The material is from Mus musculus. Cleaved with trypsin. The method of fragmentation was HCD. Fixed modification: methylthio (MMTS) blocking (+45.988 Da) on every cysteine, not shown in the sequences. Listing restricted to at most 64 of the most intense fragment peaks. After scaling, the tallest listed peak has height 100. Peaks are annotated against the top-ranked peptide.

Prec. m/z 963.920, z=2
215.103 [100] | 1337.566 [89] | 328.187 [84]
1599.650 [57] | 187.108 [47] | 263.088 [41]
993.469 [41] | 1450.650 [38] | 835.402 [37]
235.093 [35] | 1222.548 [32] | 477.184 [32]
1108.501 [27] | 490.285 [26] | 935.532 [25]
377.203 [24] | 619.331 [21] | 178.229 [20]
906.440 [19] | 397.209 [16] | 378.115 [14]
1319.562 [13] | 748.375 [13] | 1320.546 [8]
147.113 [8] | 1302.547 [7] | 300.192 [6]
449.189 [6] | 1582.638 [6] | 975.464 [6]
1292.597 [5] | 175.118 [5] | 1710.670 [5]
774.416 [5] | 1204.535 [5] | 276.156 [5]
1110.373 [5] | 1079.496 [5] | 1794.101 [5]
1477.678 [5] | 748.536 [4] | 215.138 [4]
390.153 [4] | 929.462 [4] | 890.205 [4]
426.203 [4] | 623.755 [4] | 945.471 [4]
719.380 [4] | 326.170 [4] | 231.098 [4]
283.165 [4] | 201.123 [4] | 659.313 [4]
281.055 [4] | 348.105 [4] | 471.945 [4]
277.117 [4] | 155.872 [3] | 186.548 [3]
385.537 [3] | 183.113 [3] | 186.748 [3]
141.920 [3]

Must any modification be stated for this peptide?
Modifications to report: none.

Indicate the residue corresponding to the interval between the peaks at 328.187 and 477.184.
The interval measures 148.997 and matches cysteine (C) with methylthio (MMTS) blocking, residue mass 148.997.

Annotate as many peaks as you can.
147.11 (y1 +K), 276.16 (y2 +E), 377.20 (y3 +T), 490.29 (y4 +L), 619.33 (y5 +E), 748.38 (y6 +E), 835.40 (y7 +S), 906.44 (y8 +A), 993.47 (y9 +S), 1108.50 (y10 +D), 1222.55 (y11 +N), 1337.57 (y12 +D), 1450.65 (y13 +I), 1599.65 (y14 +C), 215.10 (b2 +DV), 328.19 (b3 +I), 477.18 (b4 +C), 975.46 (y9-H2O), 1204.54 (y11-H2O), 1319.56 (y12-H2O), 1320.55 (y12-NH3), 1582.64 (y14-NH3), 187.11 (a2), 300.19 (a3), 449.19 (a4), 215.14 (int(LT)), 231.10 (int(TE)), 235.09 (int(IC-CO)), 263.09 (int(IC)), 378.12 (int(CID))

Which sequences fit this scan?
DVICIDNDSASEELTEK
Match confidence: 99%

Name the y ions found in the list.
y1, y2, y3, y4, y5, y6, y7, y8, y9, y10, y11, y12, y13 and y14.

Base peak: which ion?
m/z 215.103 is identified as b2, representing the first 2 residues (DV), charge 1+.

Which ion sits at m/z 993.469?
That's y9 at m/z 993.469, in other words the last 9 residues (SASEELTEK), charge 1+.